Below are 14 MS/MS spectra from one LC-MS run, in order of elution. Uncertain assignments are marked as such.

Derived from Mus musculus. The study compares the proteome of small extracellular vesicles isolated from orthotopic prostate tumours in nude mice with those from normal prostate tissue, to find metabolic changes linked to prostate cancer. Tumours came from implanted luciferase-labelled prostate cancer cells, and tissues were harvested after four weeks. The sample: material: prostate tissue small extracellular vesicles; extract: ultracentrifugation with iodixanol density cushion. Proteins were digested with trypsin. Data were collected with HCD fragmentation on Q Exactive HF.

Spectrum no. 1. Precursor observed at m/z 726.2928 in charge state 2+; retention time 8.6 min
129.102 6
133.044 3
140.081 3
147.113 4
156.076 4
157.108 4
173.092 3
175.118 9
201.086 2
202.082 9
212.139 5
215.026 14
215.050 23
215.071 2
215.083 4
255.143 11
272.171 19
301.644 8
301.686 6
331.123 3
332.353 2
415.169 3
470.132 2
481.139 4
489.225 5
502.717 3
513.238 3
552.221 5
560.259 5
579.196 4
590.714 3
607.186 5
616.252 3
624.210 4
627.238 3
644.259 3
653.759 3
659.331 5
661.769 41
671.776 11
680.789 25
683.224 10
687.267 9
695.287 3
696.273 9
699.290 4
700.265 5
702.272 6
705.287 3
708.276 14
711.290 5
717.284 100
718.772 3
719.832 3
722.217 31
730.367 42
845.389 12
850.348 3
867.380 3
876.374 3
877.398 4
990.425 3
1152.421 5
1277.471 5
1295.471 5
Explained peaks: none made
Call: none found

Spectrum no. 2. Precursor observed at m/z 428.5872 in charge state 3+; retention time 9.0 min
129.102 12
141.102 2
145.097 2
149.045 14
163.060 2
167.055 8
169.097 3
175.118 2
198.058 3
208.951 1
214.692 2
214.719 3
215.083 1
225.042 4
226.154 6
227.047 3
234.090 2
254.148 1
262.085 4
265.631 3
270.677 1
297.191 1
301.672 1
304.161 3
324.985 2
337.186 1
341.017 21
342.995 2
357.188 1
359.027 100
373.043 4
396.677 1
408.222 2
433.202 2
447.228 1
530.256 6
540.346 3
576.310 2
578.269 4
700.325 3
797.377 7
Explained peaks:
y1-H2O	129.102
a2	141.102
b2	169.097
y2-H2O	226.154
y5++	270.677
b4	337.186
b5	408.222
y5	540.346
b7	576.310
Call: APAPAPAPAPAKPK
Posterior probability: 55%
Other candidates: anything else 45%

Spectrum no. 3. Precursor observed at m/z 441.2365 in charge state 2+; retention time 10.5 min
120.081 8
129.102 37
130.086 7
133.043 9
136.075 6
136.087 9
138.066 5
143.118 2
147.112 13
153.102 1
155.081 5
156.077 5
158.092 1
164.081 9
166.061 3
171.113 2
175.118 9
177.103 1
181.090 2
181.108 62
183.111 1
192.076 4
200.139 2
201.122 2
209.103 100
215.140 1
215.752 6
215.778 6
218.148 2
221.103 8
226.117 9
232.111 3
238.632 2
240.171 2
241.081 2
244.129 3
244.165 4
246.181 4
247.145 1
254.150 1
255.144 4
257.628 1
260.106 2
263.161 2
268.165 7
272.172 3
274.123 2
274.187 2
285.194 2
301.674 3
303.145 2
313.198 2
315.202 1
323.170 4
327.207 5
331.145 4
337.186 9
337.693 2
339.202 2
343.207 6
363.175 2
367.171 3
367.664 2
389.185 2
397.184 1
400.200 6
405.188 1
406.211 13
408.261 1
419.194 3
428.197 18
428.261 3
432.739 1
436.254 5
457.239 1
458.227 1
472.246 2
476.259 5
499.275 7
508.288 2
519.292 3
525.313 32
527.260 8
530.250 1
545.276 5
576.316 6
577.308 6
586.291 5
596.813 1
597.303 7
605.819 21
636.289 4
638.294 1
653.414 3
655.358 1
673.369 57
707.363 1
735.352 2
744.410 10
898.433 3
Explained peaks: none made
Call: no confident match

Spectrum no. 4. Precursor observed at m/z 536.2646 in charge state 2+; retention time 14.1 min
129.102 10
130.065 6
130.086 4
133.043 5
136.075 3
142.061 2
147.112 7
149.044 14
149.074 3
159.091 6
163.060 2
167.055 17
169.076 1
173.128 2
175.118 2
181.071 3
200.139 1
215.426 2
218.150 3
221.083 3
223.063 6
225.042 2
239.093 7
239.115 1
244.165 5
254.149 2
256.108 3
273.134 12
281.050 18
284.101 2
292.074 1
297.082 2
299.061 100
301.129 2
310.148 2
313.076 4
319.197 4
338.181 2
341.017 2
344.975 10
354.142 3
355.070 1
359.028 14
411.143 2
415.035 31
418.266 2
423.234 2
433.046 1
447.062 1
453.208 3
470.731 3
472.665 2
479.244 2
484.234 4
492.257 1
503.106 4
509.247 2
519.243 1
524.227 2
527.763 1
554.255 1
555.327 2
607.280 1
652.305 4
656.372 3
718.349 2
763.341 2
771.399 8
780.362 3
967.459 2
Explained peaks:
y1-H2O	129.102
y1-NH3	130.086
y1	147.112
imm(W)	159.091
y2-H2O	200.139
y2	218.150
a2	273.134
b2-NH3	284.101
b2	301.129
y3	319.197
y4	418.266
y8-NH3++	470.731
y8++	479.244
y5	555.327
y6	656.372
y7	771.399
Call: NWDTHVTAK
Posterior probability: 99%

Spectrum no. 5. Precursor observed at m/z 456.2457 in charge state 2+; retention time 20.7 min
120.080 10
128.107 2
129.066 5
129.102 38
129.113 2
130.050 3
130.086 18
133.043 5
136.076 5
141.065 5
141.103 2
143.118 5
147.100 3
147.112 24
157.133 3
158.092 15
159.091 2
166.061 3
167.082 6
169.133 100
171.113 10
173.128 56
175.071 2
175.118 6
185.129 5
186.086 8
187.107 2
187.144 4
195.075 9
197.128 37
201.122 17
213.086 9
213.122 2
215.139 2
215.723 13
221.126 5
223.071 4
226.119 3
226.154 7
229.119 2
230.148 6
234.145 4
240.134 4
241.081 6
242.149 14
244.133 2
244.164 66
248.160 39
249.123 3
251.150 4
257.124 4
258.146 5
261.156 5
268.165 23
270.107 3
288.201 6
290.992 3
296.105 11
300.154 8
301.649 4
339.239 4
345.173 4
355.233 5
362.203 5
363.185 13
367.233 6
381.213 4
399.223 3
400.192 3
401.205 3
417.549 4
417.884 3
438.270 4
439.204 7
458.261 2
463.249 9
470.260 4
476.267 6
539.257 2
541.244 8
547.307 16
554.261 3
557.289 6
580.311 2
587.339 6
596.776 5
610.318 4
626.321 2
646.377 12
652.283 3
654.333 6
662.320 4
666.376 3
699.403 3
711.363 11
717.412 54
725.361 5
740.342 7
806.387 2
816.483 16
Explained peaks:
imm(F)	120.080
y1-H2O	129.102
y1-NH3	130.086
y1	147.112
a2	173.128
b2	201.122
y2	261.156
y3-NH3	345.173
y3	362.203
y4	463.249
y5	610.318
y6	711.363
Call: SLTFTTNK
Posterior probability: 90%

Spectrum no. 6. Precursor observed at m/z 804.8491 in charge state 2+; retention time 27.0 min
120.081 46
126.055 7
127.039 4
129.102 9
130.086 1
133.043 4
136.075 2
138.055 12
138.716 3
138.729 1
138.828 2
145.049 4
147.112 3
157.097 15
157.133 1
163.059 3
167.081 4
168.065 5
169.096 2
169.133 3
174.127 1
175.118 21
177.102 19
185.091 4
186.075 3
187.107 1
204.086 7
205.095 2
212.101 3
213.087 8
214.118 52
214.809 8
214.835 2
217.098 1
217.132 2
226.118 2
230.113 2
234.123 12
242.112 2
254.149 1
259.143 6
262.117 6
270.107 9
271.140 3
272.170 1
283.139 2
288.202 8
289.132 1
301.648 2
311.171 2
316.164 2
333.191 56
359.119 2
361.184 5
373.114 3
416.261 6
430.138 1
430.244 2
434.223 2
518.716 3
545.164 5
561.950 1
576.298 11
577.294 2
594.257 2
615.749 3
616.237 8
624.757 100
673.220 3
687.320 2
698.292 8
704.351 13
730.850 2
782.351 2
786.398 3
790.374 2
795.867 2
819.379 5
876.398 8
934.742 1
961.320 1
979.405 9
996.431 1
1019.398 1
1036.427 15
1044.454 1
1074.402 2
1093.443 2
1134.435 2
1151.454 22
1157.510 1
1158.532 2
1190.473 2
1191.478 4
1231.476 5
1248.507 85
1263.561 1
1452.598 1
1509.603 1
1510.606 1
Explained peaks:
imm(F)	120.081
a2	129.102
imm(C(cam))	133.043
b2	157.097
y1	175.118
int. GF-CO	177.102
int. PD-CO	185.091
int. GF	205.095
int. PD	213.087
b3	214.118
int. GGF	262.117
y2	288.202
a4	333.191
b4	361.184
int. PDC(+57.02)	373.114
y3	416.261
y7++	518.716
int. PDC(+57.02)D(+57.02)	545.164
y9-H2O++	615.749
y9++	624.757
int. PDC(+57.02)D(+57.02)Q	673.220
y5-NH3	687.320
y10++	698.292
y5	704.351
y6	876.398
y7-NH3	1019.398
y7	1036.427
y8-NH3	1134.435
y8	1151.454
y9-NH3	1231.476
y9	1248.507
y11	1452.598
Call: VGGFPDC(+57.02)D(+57.02)QC(+57.02)QLR
Posterior probability: 75%
Other candidates: anything else 25%

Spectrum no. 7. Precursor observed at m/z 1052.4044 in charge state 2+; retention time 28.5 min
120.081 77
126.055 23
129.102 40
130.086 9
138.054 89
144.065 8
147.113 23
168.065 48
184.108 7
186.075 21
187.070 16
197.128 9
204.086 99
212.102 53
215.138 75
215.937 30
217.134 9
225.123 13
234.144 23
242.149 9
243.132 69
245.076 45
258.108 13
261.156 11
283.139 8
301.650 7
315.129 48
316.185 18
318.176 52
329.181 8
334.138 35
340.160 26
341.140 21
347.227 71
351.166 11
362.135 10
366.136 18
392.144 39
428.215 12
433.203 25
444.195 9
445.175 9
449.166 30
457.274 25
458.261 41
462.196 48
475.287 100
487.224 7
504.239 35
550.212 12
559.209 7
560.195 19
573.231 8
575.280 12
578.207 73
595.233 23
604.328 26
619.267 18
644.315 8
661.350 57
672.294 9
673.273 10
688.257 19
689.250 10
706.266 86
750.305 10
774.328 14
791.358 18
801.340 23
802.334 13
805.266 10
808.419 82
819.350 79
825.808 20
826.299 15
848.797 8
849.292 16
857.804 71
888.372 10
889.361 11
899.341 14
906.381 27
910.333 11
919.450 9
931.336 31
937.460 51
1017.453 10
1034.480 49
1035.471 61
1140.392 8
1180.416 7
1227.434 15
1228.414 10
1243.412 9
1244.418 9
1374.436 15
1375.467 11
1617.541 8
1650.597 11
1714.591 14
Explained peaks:
imm(F)	120.081
y1-H2O	129.102
y1-NH3	130.086
y1	147.113
a2	215.138
b2-H2O	225.123
b2	243.132
y2	261.156
y3	318.176
y4	433.203
y5	504.239
y6	619.267
y7	750.305
y15-H2O++	848.797
y15-NH3++	849.292
y15++	857.804
y16-CH4SO++	899.341
y8	910.333
y16++	931.336
y10	1140.392
y11	1227.434
y14	1617.541
y15-CH4SO	1650.597
y15	1714.591
Call: EIFPN(+0.98)QM(+15.99)SDDC(+57.02)MDADGNK
Posterior probability: 85%
Other candidates: EIFPNQ(+0.98)M(+15.99)SDDC(+57.02)MDADGNK 10%

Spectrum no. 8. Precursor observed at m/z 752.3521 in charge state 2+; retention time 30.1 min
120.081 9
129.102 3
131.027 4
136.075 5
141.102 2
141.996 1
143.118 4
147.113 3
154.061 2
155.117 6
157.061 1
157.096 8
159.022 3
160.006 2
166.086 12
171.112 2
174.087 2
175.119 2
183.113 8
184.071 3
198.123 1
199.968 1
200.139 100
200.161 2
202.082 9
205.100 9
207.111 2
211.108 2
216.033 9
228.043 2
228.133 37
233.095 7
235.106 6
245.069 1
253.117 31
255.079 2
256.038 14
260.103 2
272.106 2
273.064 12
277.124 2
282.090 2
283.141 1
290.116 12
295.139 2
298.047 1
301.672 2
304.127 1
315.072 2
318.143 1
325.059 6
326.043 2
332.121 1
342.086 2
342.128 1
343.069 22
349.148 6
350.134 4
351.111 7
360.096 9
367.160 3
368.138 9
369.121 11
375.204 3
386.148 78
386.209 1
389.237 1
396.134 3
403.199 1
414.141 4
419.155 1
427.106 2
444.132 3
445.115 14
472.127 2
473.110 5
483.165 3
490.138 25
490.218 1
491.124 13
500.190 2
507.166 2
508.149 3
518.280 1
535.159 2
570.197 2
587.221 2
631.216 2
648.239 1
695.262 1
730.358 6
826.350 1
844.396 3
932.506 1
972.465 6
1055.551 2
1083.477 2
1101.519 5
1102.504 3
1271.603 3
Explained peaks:
y1-H2O	129.102
y1	147.113
a2	205.100
b2	233.095
b3-H2O	272.106
b3	290.116
a4	375.204
y3	389.237
b4	403.199
y4	518.280
y6	730.358
y7	844.396
y9	972.465
y10-H2O	1083.477
y10	1101.519
y12	1271.603
Call: TMGIEGANPDELEK
Posterior probability: 90%

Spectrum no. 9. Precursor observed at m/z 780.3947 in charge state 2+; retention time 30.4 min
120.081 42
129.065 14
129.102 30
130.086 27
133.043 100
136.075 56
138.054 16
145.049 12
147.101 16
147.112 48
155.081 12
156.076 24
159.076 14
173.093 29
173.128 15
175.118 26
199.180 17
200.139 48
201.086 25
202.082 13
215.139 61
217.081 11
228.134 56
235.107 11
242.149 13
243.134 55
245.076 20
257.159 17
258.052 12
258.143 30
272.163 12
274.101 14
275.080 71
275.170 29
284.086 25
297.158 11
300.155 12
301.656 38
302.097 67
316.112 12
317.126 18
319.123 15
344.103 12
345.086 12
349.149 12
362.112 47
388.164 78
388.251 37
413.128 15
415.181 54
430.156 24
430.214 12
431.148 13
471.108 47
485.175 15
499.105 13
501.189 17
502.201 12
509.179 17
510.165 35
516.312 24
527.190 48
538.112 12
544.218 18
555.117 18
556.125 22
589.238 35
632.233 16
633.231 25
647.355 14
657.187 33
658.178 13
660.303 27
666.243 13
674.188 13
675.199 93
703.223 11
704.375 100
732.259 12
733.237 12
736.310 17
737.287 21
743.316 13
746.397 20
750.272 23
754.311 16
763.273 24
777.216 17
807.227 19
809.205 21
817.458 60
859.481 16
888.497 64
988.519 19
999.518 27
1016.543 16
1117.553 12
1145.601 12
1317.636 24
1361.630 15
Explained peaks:
y1-H2O	129.102
y1-NH3	130.086
y1	147.112
a2	215.139
int. ALG	242.149
b2	243.134
y2-H2O	257.159
y2-NH3	258.143
y2	275.170
int. GMQ	317.126
y3	388.251
b3	415.181
int. D(+57.02)EQ	430.156
int. D(+57.02)EQA	501.189
y4	516.312
b4	544.218
y5	647.355
y6	704.375
b6	743.316
y7	817.458
y8	888.497
y9-NH3	999.518
y9	1016.543
y10	1145.601
y11	1317.636
Call: IED(+57.02)EQALGMQLQK
Posterior probability: 70%
Other candidates: anything else 30%

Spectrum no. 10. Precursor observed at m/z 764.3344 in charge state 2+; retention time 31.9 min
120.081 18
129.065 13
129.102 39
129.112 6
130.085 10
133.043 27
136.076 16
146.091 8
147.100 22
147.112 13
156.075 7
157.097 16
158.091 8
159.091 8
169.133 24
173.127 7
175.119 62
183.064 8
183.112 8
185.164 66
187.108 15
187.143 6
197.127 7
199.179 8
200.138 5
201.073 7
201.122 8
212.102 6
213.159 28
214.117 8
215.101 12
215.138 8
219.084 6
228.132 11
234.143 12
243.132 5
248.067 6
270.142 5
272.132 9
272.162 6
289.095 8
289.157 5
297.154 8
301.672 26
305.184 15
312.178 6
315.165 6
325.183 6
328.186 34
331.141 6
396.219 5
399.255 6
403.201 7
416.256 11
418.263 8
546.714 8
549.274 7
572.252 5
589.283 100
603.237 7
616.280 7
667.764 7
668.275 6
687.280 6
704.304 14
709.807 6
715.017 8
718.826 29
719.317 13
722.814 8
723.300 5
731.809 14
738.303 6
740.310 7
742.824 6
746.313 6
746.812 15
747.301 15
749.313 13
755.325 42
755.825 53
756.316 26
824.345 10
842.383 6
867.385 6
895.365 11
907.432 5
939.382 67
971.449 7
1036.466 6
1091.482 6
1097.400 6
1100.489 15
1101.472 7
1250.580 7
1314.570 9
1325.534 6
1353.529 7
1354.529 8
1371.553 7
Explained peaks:
a2	129.102
imm(R)	129.112
imm(C(cam))	133.043
b2	157.097
y1-NH3	158.091
imm(W)	159.091
y1	175.119
a3	200.138
b3	228.132
y2-NH3	272.132
y2	289.157
b4-H2O	297.154
b4	315.165
b5-H2O	396.219
y3	403.201
y4-NH3	572.252
y4	589.283
y5-NH3	687.280
y5	704.304
prec-H2O++	755.325
prec-NH3++	755.825
b8	824.345
b9	939.382
y8-NH3	1097.400
a12	1325.534
b12	1353.529
y11-NH3	1354.529
y11	1371.553
Call: GVASVC(+57.02)VEDWNNR plus a sodium ion in place of a proton (+21.982 Da), site not determined
Posterior probability: 90%

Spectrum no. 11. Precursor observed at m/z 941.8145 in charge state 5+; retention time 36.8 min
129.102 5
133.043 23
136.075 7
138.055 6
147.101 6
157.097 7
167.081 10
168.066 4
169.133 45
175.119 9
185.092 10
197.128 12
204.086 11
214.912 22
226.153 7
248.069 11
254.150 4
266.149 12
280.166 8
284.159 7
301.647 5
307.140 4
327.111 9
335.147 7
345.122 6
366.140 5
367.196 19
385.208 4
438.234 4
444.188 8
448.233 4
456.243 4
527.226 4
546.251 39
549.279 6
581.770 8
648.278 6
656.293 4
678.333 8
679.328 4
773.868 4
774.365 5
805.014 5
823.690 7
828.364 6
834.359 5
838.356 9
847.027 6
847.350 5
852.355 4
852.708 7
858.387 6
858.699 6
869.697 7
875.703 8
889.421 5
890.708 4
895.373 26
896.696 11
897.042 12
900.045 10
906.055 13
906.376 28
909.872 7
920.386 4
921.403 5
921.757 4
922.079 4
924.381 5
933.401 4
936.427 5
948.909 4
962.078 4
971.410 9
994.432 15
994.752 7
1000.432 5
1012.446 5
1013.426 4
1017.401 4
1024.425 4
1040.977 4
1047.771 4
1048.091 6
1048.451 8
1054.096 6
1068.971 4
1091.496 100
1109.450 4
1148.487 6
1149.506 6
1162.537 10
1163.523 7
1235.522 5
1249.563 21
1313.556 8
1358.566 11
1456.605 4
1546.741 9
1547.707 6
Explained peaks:
int. VG-CO	129.102
imm(C(cam))	133.043
imm(Y)	136.075
int. VG	157.097
int. PS-H2O	167.081
int. PV-CO	169.133
y1	175.119
int. PS	185.092
int. PV	197.128
b2	226.153
int. SC(+57.02)	248.069
int. PVG	254.150
int. PVS-H2O	266.149
int. PVS	284.159
int. SC(+57.02)P-H2O	327.111
y2	335.147
int. SC(+57.02)P	345.122
int. PSLS	385.208
int. SC(+57.02)PV	444.188
y3	448.233
int. PSLSA	456.243
y9++	546.251
y4	549.279
y10++	581.770
b5	648.278
y5	678.333
y14++	773.868
y14++ M+1	774.365
b20+++	823.690
y6	838.356
b21+++	852.708
b14-NH3++	858.387
y7	895.373
b22+++	906.055
b24+++	971.410
y8	994.432
b25+++	1000.432
b16++	1012.446
b17++	1068.971
y9	1091.496
y10	1162.537
y11	1249.563
b22++	1358.566
b24++	1456.605
y14	1546.741
Call: KPDFC(+57.02)PLQC(+57.02)PAH(+57.02)SHYQLC(+57.02)GDSC(+57.02)PVSC(+57.02)PSLSAPVGC(+57.02)ETIC(+57.02)R
Posterior probability: 30%
Other candidates: KPDFC(+57.02)PLQC(+57.02)PAHSH(+57.02)YQLC(+57.02)GDSC(+57.02)PVSC(+57.02)PSLSAPVGC(+57.02)ETIC(+57.02)R 30%; anything else 40%

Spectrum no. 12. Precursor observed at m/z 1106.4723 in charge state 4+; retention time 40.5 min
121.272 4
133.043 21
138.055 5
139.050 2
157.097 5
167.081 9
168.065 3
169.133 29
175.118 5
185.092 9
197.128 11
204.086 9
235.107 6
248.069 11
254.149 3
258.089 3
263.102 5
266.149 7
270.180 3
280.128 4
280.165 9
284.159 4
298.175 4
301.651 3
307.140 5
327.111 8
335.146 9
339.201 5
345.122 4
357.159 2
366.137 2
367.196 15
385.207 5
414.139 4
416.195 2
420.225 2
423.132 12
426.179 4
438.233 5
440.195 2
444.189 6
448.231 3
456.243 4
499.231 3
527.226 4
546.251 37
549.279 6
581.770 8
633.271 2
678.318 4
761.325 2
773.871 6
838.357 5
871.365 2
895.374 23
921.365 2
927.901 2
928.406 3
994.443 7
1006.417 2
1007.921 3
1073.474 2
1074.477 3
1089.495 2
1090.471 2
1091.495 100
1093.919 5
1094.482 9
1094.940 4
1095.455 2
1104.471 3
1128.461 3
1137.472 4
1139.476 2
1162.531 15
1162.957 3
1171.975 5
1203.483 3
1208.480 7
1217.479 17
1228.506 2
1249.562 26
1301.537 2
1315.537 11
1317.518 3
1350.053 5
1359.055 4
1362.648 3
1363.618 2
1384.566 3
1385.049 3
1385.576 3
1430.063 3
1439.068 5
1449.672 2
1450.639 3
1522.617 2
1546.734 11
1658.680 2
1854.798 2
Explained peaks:
imm(C(cam))	133.043
int. VG	157.097
int. PS-H2O	167.081
int. PV-CO	169.133
y1	175.118
int. PS	185.092
int. PV	197.128
a2	235.107
int. SC(+57.02)	248.069
int. PVG	254.149
int. C(+57.02)P	258.089
b2	263.102
int. PVS-H2O	266.149
int. PSL-H2O	280.165
int. PVS	284.159
int. PSL	298.175
int. SC(+57.02)P-H2O	327.111
y2	335.146
int. PLQ	339.201
int. SC(+57.02)P	345.122
int. C(+57.02)PV	357.159
int. PSLS	385.207
b3	423.132
int. SC(+57.02)PV	444.189
y3	448.231
int. PSLSA	456.243
int. C(+57.02)PLQ	499.231
y9++	546.251
y4	549.279
y10++	581.770
b5	633.271
y5	678.318
b6	761.325
y14++	773.871
y6	838.357
b14++	871.365
y7	895.374
b7	921.365
b15++	927.901
b15++ M+1	928.406
y8	994.443
b16++	1007.921
y9-H2O	1073.474
y9-NH3	1074.477
y9	1091.495
b19-H2O++	1128.461
b19++	1137.472
y10	1162.531
b20++	1217.479
y11	1249.562
b22++	1315.537
b23-H2O++	1350.053
b23++	1359.055
y12	1362.648
b24-H2O++	1430.063
b24++	1439.068
y13	1449.672
y14	1546.734
b15	1854.798
Call: DFC(+57.02)PLQC(+57.02)PAHSHYQLC(+57.02)GDSC(+57.02)PVSC(+57.02)PSLSAPVGC(+57.02)ETIC(+57.02)R
Posterior probability: 99%

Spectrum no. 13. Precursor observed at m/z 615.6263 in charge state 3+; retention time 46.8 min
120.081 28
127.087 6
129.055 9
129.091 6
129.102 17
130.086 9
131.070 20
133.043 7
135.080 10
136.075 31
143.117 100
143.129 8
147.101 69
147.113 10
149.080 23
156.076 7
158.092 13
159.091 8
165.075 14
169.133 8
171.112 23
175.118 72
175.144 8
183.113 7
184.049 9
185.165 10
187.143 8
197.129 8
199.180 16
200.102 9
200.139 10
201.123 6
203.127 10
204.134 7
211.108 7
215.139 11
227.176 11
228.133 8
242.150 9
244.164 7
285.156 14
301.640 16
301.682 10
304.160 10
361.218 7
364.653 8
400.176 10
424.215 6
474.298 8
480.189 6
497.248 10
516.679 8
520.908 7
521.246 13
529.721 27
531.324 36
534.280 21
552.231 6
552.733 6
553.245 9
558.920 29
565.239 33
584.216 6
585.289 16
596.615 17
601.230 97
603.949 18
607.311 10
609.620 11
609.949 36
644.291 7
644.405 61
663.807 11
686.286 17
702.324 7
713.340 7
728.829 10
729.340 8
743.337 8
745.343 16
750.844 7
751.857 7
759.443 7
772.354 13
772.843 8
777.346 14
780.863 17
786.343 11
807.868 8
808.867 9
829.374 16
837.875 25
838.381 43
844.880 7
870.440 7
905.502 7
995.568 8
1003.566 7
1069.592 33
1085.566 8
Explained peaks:
imm(C(cam))	133.043
imm(Y)	136.075
a2	143.117
y1-NH3	158.092
b2	171.112
y1	175.118
b3	285.156
y3	361.218
y4	474.298
y14+++	520.908
y14+++ M+1	521.246
y5	531.324
y15+++	558.920
y16+++	596.615
prec-H2O+++	609.620
prec-NH3+++	609.949
y6	644.405
y12++	663.807
y13++	745.343
b8-NH3	772.354
y14++	780.863
y15-NH3++	829.374
y15++	837.875
y15++ M+1	838.381
Call: GLNAYAQAC(+57.02)VDLGISVR with a calcium ion in place of two protons (+37.947 Da); the site is not settled
Posterior probability: 90%

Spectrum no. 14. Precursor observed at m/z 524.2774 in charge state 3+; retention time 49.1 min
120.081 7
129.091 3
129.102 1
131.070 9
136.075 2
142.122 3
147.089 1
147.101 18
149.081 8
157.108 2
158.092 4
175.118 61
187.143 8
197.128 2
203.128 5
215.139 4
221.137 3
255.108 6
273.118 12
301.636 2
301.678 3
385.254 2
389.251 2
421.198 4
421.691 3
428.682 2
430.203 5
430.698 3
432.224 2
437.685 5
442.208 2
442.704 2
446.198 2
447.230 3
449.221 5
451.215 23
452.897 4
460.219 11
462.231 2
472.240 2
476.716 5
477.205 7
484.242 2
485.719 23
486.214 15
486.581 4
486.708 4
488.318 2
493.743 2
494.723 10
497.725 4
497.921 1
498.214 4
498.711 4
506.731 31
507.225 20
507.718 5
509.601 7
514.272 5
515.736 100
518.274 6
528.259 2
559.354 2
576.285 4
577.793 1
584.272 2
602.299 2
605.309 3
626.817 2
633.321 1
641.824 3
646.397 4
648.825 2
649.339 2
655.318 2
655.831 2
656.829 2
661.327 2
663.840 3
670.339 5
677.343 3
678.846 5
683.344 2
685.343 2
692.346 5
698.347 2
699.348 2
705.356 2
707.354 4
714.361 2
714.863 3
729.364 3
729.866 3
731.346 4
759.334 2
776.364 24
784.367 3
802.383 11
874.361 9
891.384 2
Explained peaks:
imm(F)	120.081
y1-H2O	157.108
y1-NH3	158.092
y1	175.118
a2	187.143
b2-H2O	197.128
b2	215.139
y3	389.251
y12+++	452.897
y13+++	486.581
y4	488.318
prec-H2O+++	518.274
y5	559.354
y11++	605.309
y12++	678.846
y13++	729.364
y13++ M+1	729.866
Call: ITFIESPVSAVITR plus a calcium ion in place of two protons (+37.947 Da), site not determined
Posterior probability: 90%